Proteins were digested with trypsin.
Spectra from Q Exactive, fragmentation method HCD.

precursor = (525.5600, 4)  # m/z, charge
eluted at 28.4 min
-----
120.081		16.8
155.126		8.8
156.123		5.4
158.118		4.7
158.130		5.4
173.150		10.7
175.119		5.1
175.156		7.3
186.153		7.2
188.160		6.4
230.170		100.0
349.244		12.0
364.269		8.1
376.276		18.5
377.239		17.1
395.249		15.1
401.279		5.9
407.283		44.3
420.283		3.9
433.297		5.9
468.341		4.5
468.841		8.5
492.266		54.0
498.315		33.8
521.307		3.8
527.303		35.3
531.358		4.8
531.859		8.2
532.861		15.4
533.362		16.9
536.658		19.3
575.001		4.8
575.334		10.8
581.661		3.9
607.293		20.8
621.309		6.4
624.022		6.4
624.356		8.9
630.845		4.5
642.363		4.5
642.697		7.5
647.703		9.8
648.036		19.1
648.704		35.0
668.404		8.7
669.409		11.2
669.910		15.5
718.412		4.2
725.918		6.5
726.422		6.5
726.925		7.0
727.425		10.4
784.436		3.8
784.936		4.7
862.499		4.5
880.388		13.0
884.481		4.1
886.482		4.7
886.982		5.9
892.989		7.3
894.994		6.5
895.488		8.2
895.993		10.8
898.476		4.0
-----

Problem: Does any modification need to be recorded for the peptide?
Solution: Yes, report a TMT 6/10/11-plex tag on the N-terminus, deamidation on N2, a TMT 6/10/11-plex tag on K8, a TMT 6/10/11-plex tag on K9 and a TMT 6/10/11-plex tag on K10.

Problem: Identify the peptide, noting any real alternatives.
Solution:
1. [TMT6plex]-FN[Deamidated]DGTDEK[TMT6plex]K[TMT6plex]K[TMT6plex] (98%)

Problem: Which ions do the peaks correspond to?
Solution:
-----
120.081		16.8 Imm-F
155.126		8.8 n/a
156.123		5.4 n/a
158.118		4.7 n/a
158.130		5.4 n/a
173.150		10.7 n/a
175.119		5.1 n/a
175.156		7.3 n/a
186.153		7.2 n/a
188.160		6.4 n/a
230.170		100.0 whole tag
349.244		12.0 a1
364.269		8.1 y3(3+)
376.276		18.5 y1
377.239		17.1 b1
395.249		15.1 n/a
401.279		5.9 n/a
407.283		44.3 y4(3+)
420.283		3.9 n/a
433.297		5.9 n/a
468.341		4.5 n/a
468.841		8.5 n/a
492.266		54.0 b2
498.315		33.8 y7(3+)
521.307		3.8 prec-NH3(4+)
527.303		35.3 n/a
531.358		4.8 n/a
531.859		8.2 n/a
532.861		15.4 n/a
533.362		16.9 n/a
536.658		19.3 y8(3+)
575.001		4.8 y9(3+)
575.334		10.8 n/a
581.661		3.9 n/a
607.293		20.8 b3
621.309		6.4 n/a
624.022		6.4 n/a
624.356		8.9 n/a
630.845		4.5 n/a
642.363		4.5 n/a
642.697		7.5 n/a
647.703		9.8 n/a
648.036		19.1 n/a
648.704		35.0 n/a
668.404		8.7 n/a
669.409		11.2 n/a
669.910		15.5 n/a
718.412		4.2 n/a
725.918		6.5 n/a
726.422		6.5 n/a
726.925		7.0 n/a
727.425		10.4 n/a
784.436		3.8 n/a
784.936		4.7 n/a
862.499		4.5 n/a
880.388		13.0 b6
884.481		4.1 n/a
886.482		4.7 n/a
886.982		5.9 n/a
892.989		7.3 n/a
894.994		6.5 n/a
895.488		8.2 n/a
895.993		10.8 n/a
898.476		4.0 n/a
-----

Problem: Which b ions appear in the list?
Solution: b1, b2, b3 and b6.

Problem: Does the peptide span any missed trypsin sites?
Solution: 2 in total, after K8 and K9.